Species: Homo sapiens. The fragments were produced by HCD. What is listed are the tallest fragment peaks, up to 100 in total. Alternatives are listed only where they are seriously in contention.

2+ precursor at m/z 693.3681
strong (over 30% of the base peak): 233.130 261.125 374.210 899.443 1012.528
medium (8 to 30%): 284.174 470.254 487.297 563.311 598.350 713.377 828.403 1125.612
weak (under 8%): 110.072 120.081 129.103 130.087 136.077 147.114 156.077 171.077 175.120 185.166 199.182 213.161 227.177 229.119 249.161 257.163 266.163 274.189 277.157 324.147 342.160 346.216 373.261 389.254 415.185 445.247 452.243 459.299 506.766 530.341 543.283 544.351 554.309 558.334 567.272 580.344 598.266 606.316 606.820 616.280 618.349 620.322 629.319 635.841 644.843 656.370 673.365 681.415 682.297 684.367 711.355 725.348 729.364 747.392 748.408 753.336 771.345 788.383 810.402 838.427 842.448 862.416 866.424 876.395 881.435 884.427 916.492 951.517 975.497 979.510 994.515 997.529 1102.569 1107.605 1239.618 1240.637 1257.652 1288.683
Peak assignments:
ion	m/z
y1 +K	147.114
y2 +H	284.174
y3 +W	470.254
y4 +K	598.350
y5 +D	713.377
y6 +D	828.403
y7 +A	899.443
y8 +L	1012.528
y8^2	506.766
y9 +I	1125.612
y9^2	563.311
y10 +Y	1288.683
y10^2	644.843
b2 +PY	261.125
b3 +I	374.210
b4 +L	487.297
b5 +A	558.334
b6 +D	673.365
b7 +D	788.383
b8 +K	916.492
b9 +W	1102.569
b10 +H	1239.618
b10^2	620.322
y1-H2O	129.103
y1-NH3	130.087
y2-H2O	266.163
y3-H2O	452.243
y6-H2O	810.402
y7-H2O	881.435
y8-H2O	994.515
y9-H2O	1107.605
y9-H2O^2	554.309
y10-H2O^2	635.841
a2	233.130
a3	346.216
a4	459.299
a5	530.341
prec-H2O^2	684.367
IL-CO internal	199.182
IL internal	227.177
YI-CO internal	249.161
YI internal	277.157
WH internal	324.147
LADD internal	415.185
DKWH internal	567.272
imm(H)	110.072
imm(Y)	136.077
Match: PYILADDKWHK 0.99
Monoisotopic mass: 1384.7139 Da
Mass error: +5.6 ppm
Backbone bonds with an ion: 10 of 10
Protein match: Protein kinase C-binding protein NELL2 (NELL2, Q99435)
Taxon: Homo sapiens
Observed mass: 1384.722 Da